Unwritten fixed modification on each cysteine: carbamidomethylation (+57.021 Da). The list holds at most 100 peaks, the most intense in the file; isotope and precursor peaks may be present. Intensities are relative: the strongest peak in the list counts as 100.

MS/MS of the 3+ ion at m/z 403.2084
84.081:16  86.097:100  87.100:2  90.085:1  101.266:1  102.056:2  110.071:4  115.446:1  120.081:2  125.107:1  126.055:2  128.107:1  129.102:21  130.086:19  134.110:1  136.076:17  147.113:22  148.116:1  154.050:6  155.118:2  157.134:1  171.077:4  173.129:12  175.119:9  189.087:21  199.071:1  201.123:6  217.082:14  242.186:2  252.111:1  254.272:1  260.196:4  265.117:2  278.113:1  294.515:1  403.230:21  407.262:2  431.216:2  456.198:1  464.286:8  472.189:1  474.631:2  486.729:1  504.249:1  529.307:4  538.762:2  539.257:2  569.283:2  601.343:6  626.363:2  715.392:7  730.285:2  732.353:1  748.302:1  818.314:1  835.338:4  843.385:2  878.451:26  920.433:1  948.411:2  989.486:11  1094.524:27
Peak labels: y1 (147.11) | y2 (260.20) | y3 (407.26) | y4 (464.29) | y5 (601.34) | y6 (715.39) | y7 (878.45) | y8++ (504.25) | y9 (1094.52) | b2 (201.12) | b8 (948.41) | y1-H2O (129.10) | y1-NH3 (130.09) | y2-H2O (242.19) | y7-NH3++ (431.22) | y8-H2O (989.49) | y9-H2O++ (538.76) | y9-NH3++ (539.26) | a2 (173.13) | internal SE-CO (189.09) | internal SE-H2O (199.07) | internal SE (217.08) | internal NH (252.11) | internal YN (278.11) | internal NHGF (456.20) | internal YNHG (472.19) | immonium K-NH3 (84.08) | immonium L/I (86.10) | immonium E (102.06) | immonium H (110.07) | immonium F (120.08) | immonium Y (136.08) | immonium L/I M+1 (87.10) | y1 M+1 (148.12)
Best candidate: LSEYNHGFLK
ID confidence: 99%
PTMs: none | Chemical formula: C56H82N14O16 | Precursor mass error: +0.0 ppm | Bond coverage: 9 of 9 | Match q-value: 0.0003 | Organism: Nematostella vectensis | Precursor neutral mass: 1206.603 Da | Order taken from the database: none

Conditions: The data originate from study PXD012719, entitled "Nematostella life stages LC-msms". Species sampled: Nematostella vectensis. Proteolysis: trypsin. Which instrument? Q Exactive. Processing: isotope clusters collapsed and converted to charge 1; other peaks left as measured.